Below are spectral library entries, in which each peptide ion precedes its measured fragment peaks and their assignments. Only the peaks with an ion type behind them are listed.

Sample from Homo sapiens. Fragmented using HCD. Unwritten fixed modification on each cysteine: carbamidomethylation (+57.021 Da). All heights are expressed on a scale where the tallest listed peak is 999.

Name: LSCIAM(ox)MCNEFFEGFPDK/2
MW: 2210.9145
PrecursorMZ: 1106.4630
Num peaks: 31
120.081 52 imm. F
129.102 49 y1-H2O
133.043 252 imm. C(cam)
147.113 147 y1
213.087 98 internal-PD
219.080 60 internal-AM(ox)
246.127 207 internal-CI-CO
248.070 111 internal-SC
262.140 137 y2
274.121 76 internal-CI
332.164 62 internal-IAM(ox)
334.140 49 internal-FEG
341.181 126 y3-H2O
343.143 534 b3-H2O
345.159 102 internal-CIA
359.192 999 y3
361.154 359 b3
432.191 131 internal-SCIA
506.261 141 y4
545.275 48 b5
563.282 297 y5
692.325 171 y6
839.394 135 y7
986.461 95 y8
1229.545 63 y10
1389.576 138 y11
1520.615 133 b12
1603.652 86 y13-CH4SO
1667.659 50 y13
1674.691 122 y14-CH4SO
1738.686 58 y14
Confidence in the match: 0.95

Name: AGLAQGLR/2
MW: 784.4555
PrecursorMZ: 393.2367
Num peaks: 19
129.066 40 b2
143.118 80 internal-GL-CO
157.134 68 internal-LA-CO
171.113 59 internal-GL
175.120 100 y1
185.129 72 internal-LA
200.104 28 internal-AQ
242.151 249 b3
285.193 78 a4
288.203 23 y2
313.188 74 b4
345.226 331 y3
455.274 58 y4-H2O
456.258 79 y4-NH3
473.285 593 y4
527.296 39 y5-NH3
544.322 999 y5
657.406 125 y6
714.429 128 y7
Confidence in the match: 0.98